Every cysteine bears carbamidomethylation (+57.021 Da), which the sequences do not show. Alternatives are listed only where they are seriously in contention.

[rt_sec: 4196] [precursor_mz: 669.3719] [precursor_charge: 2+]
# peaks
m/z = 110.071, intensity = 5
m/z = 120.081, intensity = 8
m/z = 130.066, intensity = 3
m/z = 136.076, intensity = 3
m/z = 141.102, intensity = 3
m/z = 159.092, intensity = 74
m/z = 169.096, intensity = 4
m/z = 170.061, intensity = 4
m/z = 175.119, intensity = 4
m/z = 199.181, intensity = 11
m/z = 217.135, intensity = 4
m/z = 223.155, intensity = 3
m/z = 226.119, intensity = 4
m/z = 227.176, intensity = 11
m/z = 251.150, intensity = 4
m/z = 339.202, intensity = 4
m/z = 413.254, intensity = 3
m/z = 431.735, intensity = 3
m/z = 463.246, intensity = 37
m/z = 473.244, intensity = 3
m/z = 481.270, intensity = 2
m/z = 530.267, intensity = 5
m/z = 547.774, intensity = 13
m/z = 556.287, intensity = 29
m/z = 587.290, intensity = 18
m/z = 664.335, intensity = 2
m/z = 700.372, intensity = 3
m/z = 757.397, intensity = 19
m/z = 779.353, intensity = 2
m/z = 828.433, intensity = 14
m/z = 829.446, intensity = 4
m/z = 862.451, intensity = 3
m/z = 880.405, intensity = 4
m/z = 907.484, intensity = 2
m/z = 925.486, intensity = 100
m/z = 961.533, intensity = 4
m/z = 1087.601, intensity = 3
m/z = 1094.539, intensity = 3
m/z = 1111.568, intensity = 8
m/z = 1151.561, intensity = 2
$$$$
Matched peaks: 175.119 is y1; 473.244 is y5; 530.267 is y6; 587.290 is y7; 700.372 is y8; 757.397 is y9; 828.433 is y10; 925.486 is y11; 463.246 is y11++; 1111.568 is y12; 556.287 is y12++; 227.176 is b2; 413.254 is b3; 907.484 is y11-H2O; 1094.539 is y12-NH3; 547.774 is y12-NH3++; 199.181 is a2; 141.102 is internal PA-CO; 169.096 is internal PA; 226.119 is internal PAG; 339.202 is internal PAGL; 159.092 is imm. W
Likeliest peptide: LLWPAGLGGPGGSR (firm, 99%)
PTMs: none
Explained intensity: 85%
Taxon: Mus musculus
Termini: one end was not made by the enzyme
Residues the ladder does not order: P10-S13

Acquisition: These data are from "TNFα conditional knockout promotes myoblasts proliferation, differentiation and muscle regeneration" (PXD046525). The sample material stems from Mus musculus. Nuclear/cytoplasmic protein kit extraction, sonication, acetone precipitation, trypsin digestion, DTT/IAA; nanoLC (EASY-nLC 1200, 25 cm C18, 90 min gradient) on Orbitrap Exploris 480 with FAIMS (-45/-65 V), DDA top-25 HCD. Digestion protease: trypsin. The fragmentation method was HCD, and the measurements were made on Orbitrap Exploris 480.